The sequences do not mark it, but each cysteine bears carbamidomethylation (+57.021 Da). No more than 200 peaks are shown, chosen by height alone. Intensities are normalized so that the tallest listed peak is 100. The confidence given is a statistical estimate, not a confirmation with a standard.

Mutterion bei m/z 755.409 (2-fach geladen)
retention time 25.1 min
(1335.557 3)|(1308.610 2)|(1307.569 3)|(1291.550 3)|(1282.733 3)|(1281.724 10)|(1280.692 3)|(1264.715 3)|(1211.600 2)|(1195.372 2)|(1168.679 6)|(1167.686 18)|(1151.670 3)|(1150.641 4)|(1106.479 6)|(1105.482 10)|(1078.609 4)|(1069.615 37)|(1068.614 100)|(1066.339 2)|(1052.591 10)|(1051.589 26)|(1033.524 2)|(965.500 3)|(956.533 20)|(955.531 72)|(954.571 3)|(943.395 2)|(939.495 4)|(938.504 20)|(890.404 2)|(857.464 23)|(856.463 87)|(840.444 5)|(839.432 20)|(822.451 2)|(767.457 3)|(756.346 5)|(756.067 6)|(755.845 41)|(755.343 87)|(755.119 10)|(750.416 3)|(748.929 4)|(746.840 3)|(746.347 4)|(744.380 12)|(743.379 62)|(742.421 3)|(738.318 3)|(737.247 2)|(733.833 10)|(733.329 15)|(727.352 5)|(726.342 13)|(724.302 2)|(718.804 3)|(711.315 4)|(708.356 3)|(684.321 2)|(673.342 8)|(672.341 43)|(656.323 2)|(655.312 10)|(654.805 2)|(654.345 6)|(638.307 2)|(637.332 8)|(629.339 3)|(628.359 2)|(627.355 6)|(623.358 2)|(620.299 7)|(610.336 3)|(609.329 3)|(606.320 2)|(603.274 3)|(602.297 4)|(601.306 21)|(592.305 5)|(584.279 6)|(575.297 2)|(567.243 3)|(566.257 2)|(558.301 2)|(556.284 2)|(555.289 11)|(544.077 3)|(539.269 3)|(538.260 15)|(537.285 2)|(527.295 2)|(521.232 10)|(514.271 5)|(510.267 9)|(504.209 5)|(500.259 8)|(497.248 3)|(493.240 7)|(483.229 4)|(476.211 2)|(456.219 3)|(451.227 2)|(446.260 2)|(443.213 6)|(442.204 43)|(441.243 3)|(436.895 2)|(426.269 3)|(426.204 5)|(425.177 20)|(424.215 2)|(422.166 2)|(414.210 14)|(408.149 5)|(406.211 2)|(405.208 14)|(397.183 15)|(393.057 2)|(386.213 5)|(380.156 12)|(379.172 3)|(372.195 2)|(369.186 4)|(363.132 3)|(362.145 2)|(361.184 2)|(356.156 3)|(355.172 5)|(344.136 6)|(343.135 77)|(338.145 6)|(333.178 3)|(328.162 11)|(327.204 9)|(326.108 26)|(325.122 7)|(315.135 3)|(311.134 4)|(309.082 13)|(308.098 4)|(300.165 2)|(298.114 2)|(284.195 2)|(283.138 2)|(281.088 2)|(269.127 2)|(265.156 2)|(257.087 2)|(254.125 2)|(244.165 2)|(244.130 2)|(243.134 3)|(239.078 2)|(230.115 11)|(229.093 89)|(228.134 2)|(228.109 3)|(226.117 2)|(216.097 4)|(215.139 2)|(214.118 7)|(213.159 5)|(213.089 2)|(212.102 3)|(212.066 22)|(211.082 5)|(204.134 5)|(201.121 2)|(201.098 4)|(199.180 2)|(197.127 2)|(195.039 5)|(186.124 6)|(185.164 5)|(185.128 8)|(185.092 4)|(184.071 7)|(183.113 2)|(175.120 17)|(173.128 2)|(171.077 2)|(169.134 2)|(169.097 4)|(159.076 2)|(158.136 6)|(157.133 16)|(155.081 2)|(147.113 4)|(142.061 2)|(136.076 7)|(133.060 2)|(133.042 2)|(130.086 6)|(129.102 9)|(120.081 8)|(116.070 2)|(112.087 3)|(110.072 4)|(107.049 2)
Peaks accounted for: 133.06 y1+, 230.12 y2+, 386.21 y3+, 500.26 y4+, 601.31 y5+, 672.34 y6+, 743.38 y7+, 372.20 y7++, 856.46 y8+, 955.53 y9+, 1068.61 y10+, 1167.69 y11+, 1281.72 y12+, 229.09 b2+, 343.14 b3+, 442.20 b4+, 555.29 b5+, 212.10 y2-H2O+, 213.09 y2-NH3+, 369.19 y3-NH3+, 483.23 y4-NH3+, 584.28 y5-NH3+, 655.31 y6-NH3+, 839.43 y8-NH3+, 938.50 y9-NH3+, 1051.59 y10-NH3+, 211.08 b2-H2O+, 212.07 b2-NH3+, 325.12 b3-H2O+, 326.11 b3-NH3+, 425.18 b4-NH3+, 538.26 b5-NH3+, 637.33 b6-NH3+, 750.42 b7-NH3+, 201.10 a2+, 414.21 a4+, 527.30 a5+, 157.13 internal LA-CO, 185.13 internal LA, 185.16 internal VL-CO, 186.12 internal NV-CO, 213.16 internal VL, 214.12 internal NV, 216.10 internal TN, 226.12 internal AAT-H2O, 244.13 internal AAT, 284.20 internal VLA, 327.20 internal NVL, 328.16 internal NNV, 426.27 internal NVLV, 441.24 internal NNVL, 112.09 R-NH3 immonium, 344.14 b3+ M+1, 539.27 b5-NH3+ M+1, 673.34 y6+ M+1, 744.38 y7+ M+1, 857.46 y8+ M+1, 956.53 y9+ M+1, 1052.59 y10-NH3+ M+1, 1069.62 y10+ M+1, 1168.68 y11+ M+1, 1282.73 y12+ M+1
Match: NNNVLVLAATNRPN
Reliability: confident, 99%
Molecular formula: C63H108N22O21 | Monoisotopic mass: 1508.8059 Da | Bond coverage: 12 of 13 | Taxon: Plasmodium falciparum | Observed mass: 1508.803 Da | Termini: one end was not made by the enzyme | Order taken from the database: none

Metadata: The sample is from Plasmodium falciparum 3D7. The sample: genotype: episomal PfRbx1-myc expression; treatment: Myc-Trap immunoprecipitation; extract: anti-Myc immunoprecipitate eluate. Digestion: trypsin. Fragment spectra were generated by HCD and measured on Q Exactive HF.